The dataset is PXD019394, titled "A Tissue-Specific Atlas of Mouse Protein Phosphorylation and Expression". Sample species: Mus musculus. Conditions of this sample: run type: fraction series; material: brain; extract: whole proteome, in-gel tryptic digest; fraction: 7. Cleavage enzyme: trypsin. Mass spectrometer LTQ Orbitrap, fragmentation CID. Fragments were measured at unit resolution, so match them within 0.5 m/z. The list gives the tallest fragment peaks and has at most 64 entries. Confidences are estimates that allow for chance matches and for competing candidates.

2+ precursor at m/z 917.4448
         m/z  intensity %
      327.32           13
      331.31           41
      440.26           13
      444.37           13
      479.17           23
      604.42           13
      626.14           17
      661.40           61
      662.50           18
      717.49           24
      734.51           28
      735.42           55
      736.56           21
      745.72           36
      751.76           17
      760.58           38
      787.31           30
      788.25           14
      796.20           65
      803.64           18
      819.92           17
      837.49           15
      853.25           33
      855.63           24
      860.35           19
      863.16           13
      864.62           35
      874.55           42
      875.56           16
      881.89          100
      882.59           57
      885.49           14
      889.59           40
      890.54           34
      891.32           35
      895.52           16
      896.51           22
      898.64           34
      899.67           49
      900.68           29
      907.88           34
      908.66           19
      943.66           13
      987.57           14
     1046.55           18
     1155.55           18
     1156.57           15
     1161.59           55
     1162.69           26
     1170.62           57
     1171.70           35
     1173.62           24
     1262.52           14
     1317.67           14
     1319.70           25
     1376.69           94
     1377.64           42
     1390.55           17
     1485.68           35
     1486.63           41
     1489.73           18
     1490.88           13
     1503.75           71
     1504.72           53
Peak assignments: 331.31 = y3, 444.37 = y4, 604.42 = y5, 661.40 = y6, 760.58 = y7, 874.55 = y8, 987.57 = y9, 1161.59 = y10, 1319.70 = y12, 1376.69 = y13, 1489.73 = y14, 745.72 = y14 2+, 796.20 = y15 2+, 1173.62 = b11, 1390.55 = b13, 1503.75 = b14, 327.32 = b3-H2O, 440.26 = b4-H2O, 1155.55 = b11-H2O, 1046.55 = a10, 662.50 = y6 M+1, 875.56 = y8 M+1, 1162.69 = y10 M+1, 1377.64 = y13 M+1, 1490.88 = y14 M+1, 1504.72 = b14 M+1
Interpretation: NETLGGTC(pam)LNVGC(cam)IPSK
Estimated probability: 0.90
Mods: propionamide on C8 and carbamidomethylation on C13; Theoretical neutral mass: 1832.8761 Da; Error: -0.6 ppm; Share of listed intensity explained: 44%; Bonds covered: 12 of 16; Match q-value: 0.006; Protein: Dihydrolipoyl dehydrogenase, mitochondrial (Dld, O08749); Taxon: Mus musculus; Residues the ladder does not order: N1-E2, G6-T7, P15-K17